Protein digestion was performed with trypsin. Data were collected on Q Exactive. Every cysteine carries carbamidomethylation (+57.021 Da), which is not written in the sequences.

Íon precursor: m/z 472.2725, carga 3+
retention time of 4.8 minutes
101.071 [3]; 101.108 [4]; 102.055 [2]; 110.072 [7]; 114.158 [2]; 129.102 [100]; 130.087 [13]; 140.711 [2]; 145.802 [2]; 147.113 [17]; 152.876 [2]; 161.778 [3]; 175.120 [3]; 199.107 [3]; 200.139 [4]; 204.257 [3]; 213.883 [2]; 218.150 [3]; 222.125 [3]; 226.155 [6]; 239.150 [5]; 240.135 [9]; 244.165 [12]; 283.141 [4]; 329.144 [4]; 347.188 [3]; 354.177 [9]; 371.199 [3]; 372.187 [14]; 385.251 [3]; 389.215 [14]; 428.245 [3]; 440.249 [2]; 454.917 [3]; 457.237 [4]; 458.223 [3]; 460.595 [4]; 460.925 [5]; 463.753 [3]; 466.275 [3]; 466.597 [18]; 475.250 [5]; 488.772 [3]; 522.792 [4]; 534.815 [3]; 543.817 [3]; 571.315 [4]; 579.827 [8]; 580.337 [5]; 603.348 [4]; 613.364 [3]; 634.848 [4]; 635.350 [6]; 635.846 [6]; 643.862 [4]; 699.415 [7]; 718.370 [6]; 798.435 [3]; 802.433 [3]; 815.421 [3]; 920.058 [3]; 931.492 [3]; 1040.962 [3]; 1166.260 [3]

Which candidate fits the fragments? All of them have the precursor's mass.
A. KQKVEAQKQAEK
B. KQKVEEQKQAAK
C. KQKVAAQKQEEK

Chosen: A (KQKVEAQKQAEK). Match counts for b and y ions: 12 for A, 9 for B and 6 for C.

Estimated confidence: confident, 98%
Marked peaks:
y1	147.11
y3	347.19
y4	475.25
y5	603.35
y7	802.43
y8	931.49
y10^2+	579.83
y11^2+	643.86
b3	385.25
b5	613.36
b9^2+	534.82
b11^2+	634.85
y1-H2O	129.10
y1-NH3	130.09
y4-H2O	457.24
y4-NH3	458.22
y10-NH3^2+	571.32
y11-NH3^2+	635.35
b2-H2O	239.15
b2-NH3	240.14
a1	101.11
prec-H2O^3+	466.28
prec-NH3^3+	466.60
internal EAQ	329.14
immonium Q	101.07
immonium E	102.06
y11-NH3^2+ M+1	635.85